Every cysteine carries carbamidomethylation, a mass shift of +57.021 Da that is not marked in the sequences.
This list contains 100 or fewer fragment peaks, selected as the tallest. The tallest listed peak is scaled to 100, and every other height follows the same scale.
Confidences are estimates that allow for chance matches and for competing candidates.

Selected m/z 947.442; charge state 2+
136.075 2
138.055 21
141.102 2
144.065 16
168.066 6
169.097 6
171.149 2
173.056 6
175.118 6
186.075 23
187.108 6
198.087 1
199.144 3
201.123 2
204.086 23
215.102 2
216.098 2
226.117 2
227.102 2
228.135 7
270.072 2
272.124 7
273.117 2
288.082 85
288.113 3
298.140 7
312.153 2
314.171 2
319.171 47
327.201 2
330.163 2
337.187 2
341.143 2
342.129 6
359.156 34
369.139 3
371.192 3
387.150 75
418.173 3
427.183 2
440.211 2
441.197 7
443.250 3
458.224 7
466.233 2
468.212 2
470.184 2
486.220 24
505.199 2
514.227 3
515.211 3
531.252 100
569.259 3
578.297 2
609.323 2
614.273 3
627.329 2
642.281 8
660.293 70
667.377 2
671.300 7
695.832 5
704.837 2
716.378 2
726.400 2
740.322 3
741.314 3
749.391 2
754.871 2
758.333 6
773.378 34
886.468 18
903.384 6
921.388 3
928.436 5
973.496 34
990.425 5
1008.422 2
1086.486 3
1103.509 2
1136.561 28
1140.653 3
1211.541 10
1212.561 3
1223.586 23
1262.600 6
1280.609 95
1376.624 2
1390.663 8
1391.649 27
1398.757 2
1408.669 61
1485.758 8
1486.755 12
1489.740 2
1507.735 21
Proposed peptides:
1. DGDVVQGSYSLIEPDGSR, 50%
2. DGDVVQGSYSLLEPDGSR, 50%
Measured neutral mass: 1892.869 Da
Identified fragments for the leading candidate:
175.118	y(1)
319.171	y(3)
531.252	y(5)
660.293	y(6)
773.378	y(7)
886.468	y(8)
973.496	y(9)
1136.561	y(10)
1223.586	y(11)
1280.609	y(12)
1408.669	y(13)
704.837	y(13)^2
1507.735	y(14)
173.056	b(2)
288.082	b(3)
387.150	b(4)
486.220	b(5)
614.273	b(6)
671.300	b(7)
758.333	b(8)
921.388	b(9)
1008.422	b(10)
514.227	y(5)-NH3
642.281	y(6)-H2O
1262.600	y(12)-H2O
1390.663	y(13)-H2O
1391.649	y(13)-NH3
695.832	y(13)-H2O^2
1489.740	y(14)-H2O
270.072	b(3)-H2O
369.139	b(4)-H2O
468.212	b(5)-H2O
740.322	b(8)-H2O
903.384	b(9)-H2O
1103.509	b(11)-H2O
359.156	a(4)
458.224	a(5)
171.149	internal-VV-CO
187.108	internal-DV-CO
199.144	internal-VV
201.123	internal-SL
215.102	internal-DV
227.102	internal-EP
228.135	internal-VQ
272.124	internal-GDV
273.117	internal-QGS
314.171	internal-DVV
327.201	internal-VVQ
342.129	internal-EPD
371.192	internal-GDVV
443.250	internal-SLIE
136.075	imm. Y

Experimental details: Proteolytic enzyme: trypsin. Source instrument: Q Exactive Plus.